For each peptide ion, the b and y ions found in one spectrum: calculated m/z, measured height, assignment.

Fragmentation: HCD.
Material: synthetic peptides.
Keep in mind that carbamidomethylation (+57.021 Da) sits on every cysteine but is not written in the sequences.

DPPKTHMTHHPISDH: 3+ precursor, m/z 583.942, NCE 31
156.077 46 y(1)+
213.087 12 b(2)+
271.104 8 y(2)+
284.640 8 y(5)++
353.169 29 y(6)++
358.136 21 y(3)+
421.699 8 y(7)++
471.220 4 y(4)+
472.223 4 y(8)++
537.743 4 y(9)++
568.273 100 y(5)+
591.777 8 b(10)++
606.272 8 y(10)++
656.796 21 y(11)++
705.331 12 y(6)+
720.844 17 y(12)++
740.362 38 b(13)++
769.370 75 y(13)++

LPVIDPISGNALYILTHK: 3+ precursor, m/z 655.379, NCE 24
147.113 4 y(1)+
211.144 31 b(2)+
284.172 8 y(2)+
310.213 35 b(3)+
385.219 15 y(3)+
387.729 12 y(6)++
423.297 15 b(4)+
444.271 15 y(7)++
479.790 8 y(8)++
498.303 19 y(4)+
536.811 8 y(9)++
538.324 31 b(5)+
565.322 4 y(10)++
608.838 12 y(11)++
611.388 35 y(5)+
635.376 8 b(6)+
713.906 100 y(13)++
748.460 23 b(7)+
771.420 62 y(14)++
774.451 85 y(6)+
827.962 65 y(15)++
835.492 4 b(8)+
877.496 50 y(16)++
887.535 35 y(7)+
892.514 8 b(9)+
926.022 15 y(17)++
958.572 8 y(8)+
1006.557 19 b(10)+
1072.615 4 y(9)+
1077.594 31 b(11)+
1129.636 8 y(10)+
1190.678 12 b(12)+
1216.668 15 y(11)+
1353.741 4 b(13)+

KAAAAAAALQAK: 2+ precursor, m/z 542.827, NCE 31
147.113 90 y(1)+
200.139 57 b(2)+
218.150 62 y(2)+
271.176 29 b(3)+
301.187 5 y(6)++
313.685 10 b(8)++
342.214 33 b(4)+
346.208 29 y(3)+
370.227 14 b(9)++
413.251 24 b(5)+
443.261 5 y(10)++
459.293 24 y(4)+
478.780 14 y(11)++
484.288 24 b(6)+
530.330 24 y(5)+
555.325 19 b(7)+
601.367 38 y(6)+
626.362 33 b(8)+
672.404 62 y(7)+
739.446 29 b(9)+
743.441 67 y(8)+
814.478 57 y(9)+
867.505 14 b(10)+
885.515 100 y(10)+
938.542 14 b(11)+
956.552 81 y(11)+

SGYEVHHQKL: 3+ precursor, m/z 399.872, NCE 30
132.102 16 y(1)+
145.061 80 b(2)+
260.197 46 y(2)+
263.161 9 y(4)++
308.124 8 b(3)+
331.690 32 y(5)++
381.224 42 y(6)++
388.255 19 y(3)+
437.167 6 b(4)+
445.746 54 y(7)++
469.709 3 b(8)++
525.314 73 y(4)+
527.277 77 y(8)++
533.757 4 b(9)++
555.788 100 y(9)++
662.373 52 y(5)+
761.442 35 y(6)+
890.484 25 y(7)+

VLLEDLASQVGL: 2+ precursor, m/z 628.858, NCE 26
132.102 28 y(1)+
189.123 100 y(2)+
213.160 30 b(2)+
288.192 45 y(3)+
326.244 11 b(3)+
416.250 6 y(4)+
455.286 10 b(4)+
503.282 16 y(5)+
570.313 18 b(5)+
574.320 7 y(6)+
683.397 33 b(6)+
754.435 48 b(7)+
802.430 3 y(8)+
841.467 13 b(8)+
931.473 3 y(9)+
969.525 68 b(9)+
1068.594 37 b(10)+
1125.615 11 b(11)+

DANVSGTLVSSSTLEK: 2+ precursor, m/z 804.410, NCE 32
147.113 12 y(1)+
187.071 34 b(2)+
276.155 7 y(2)+
301.114 91 b(3)+
389.239 7 y(3)+
400.183 17 b(4)+
487.215 5 b(5)+
490.287 6 y(4)+
577.319 10 y(5)+
645.284 4 b(7)+
664.351 17 y(6)+
751.383 57 y(7)+
758.368 5 b(8)+
850.452 32 y(8)+
963.536 23 y(9)+
1064.583 10 y(10)+
1121.605 37 y(11)+
1208.637 100 y(12)+
1307.705 9 y(13)+

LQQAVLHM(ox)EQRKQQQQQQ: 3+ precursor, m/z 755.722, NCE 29
147.076 33 y(1)+
242.150 100 b(2)+
370.208 22 b(3)+
441.246 22 b(4)+
738.355 22 y(11)++
806.884 33 y(12)++
863.426 33 y(13)++
912.960 33 y(14)++
931.986 11 b(15)++
948.479 67 y(15)++
996.016 22 b(16)++
1012.508 100 y(16)++

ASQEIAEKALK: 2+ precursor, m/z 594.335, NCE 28
147.113 29 y(1)+
159.076 13 b(2)+
260.197 13 y(2)+
287.135 12 b(3)+
331.234 15 y(3)+
386.750 2 y(7)++
416.178 51 b(4)+
429.222 2 b(8)++
451.271 3 y(8)++
459.329 22 y(4)+
464.740 2 b(9)++
515.301 54 y(9)++
529.262 16 b(5)+
558.817 76 y(10)++
588.372 23 y(5)+
600.299 6 b(6)+
659.409 100 y(6)+
729.341 7 b(7)+
772.493 72 y(7)+
857.436 4 b(8)+
901.535 69 y(8)+
928.473 17 b(9)+
1029.594 12 y(9)+
1041.557 18 b(10)+
1116.626 1 y(10)+

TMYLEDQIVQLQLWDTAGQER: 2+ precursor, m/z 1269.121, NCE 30
175.119 19 y(1)+
233.095 41 b(2)+
304.162 21 y(2)+
396.159 47 b(3)+
489.242 42 y(4)+
509.243 20 b(4)+
560.279 25 y(5)+
638.285 20 b(5)+
661.326 95 y(6)+
753.312 18 b(6)+
776.353 67 y(7)+
881.371 34 b(7)+
962.433 100 y(8)+
994.455 40 b(8)+
1075.517 80 y(9)+
1093.523 17 b(9)+
1203.575 91 y(10)+
1316.659 56 y(11)+
1334.666 8 b(11)+
1444.718 73 y(12)+
1543.786 63 y(13)+
1656.870 11 y(14)+

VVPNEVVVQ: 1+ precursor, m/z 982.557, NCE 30
147.076 6 y(1)+
199.144 4 b(2)+
246.145 8 y(2)+
345.213 2 y(3)+
444.282 1 y(4)+
539.282 100 b(5)+
573.324 1 y(5)+
638.351 65 b(6)+
737.419 23 b(7)+
784.420 20 y(7)+
836.488 3 b(8)+

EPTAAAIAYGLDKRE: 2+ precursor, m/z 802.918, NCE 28
227.103 4 b(2)+
304.162 7 y(2)+
328.150 4 b(3)+
399.187 9 b(4)+
432.257 61 y(3)+
470.225 17 b(5)+
532.790 7 y(9)++
541.262 30 b(6)+
547.283 9 y(4)+
568.309 9 y(10)++
603.828 11 y(11)++
639.346 11 y(12)++
654.346 17 b(7)+
660.367 4 y(5)+
689.870 15 y(13)++
717.389 39 y(6)+
725.383 11 b(8)+
729.391 11 b(14)++
738.396 35 y(14)++
880.452 48 y(7)+
888.446 4 b(9)+
951.489 100 y(8)+
1064.573 54 y(9)+
1135.611 48 y(10)+
1173.579 4 b(12)+
1206.648 28 y(11)+
1277.685 11 y(12)+
1378.733 9 y(13)+

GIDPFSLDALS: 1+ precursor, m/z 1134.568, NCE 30
171.113 6 b(2)+
286.140 28 b(3)+
383.193 24 b(4)+
530.261 23 b(5)+
617.293 78 b(6)+
730.377 59 b(7)+
845.404 21 b(8)+
849.435 31 y(8)+
916.441 100 b(9)+
1029.525 28 b(10)+

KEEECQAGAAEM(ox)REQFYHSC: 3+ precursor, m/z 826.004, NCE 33
179.048 55 y(1)+
258.145 21 b(2)+
266.081 95 y(2)+
387.187 19 b(3)+
403.139 100 y(3)+
438.182 4 b(7)++
466.693 6 b(8)++
502.211 5 b(9)++
516.230 15 b(4)+
563.740 2 y(8)++
566.203 23 y(4)+
637.258 8 y(9)++
676.261 12 b(5)+
713.271 10 y(5)+
737.298 2 y(11)++
753.819 5 b(13)++
772.816 5 y(12)++
801.327 11 y(13)++
804.319 15 b(6)+
818.341 8 b(14)++
836.846 8 y(14)++
841.330 4 y(6)+
875.356 14 b(7)+
882.370 15 b(15)++
900.875 5 y(15)++
932.378 12 b(8)+
955.904 21 b(16)++
970.372 4 y(7)+
980.890 7 y(16)++
1003.415 10 b(9)+
1037.436 21 b(17)++
1045.412 5 y(17)++
1074.452 19 b(10)+
1105.965 5 b(18)++
1109.933 6 y(18)++
1126.474 4 y(8)+
1174.454 5 y(19)++
1203.495 5 b(11)+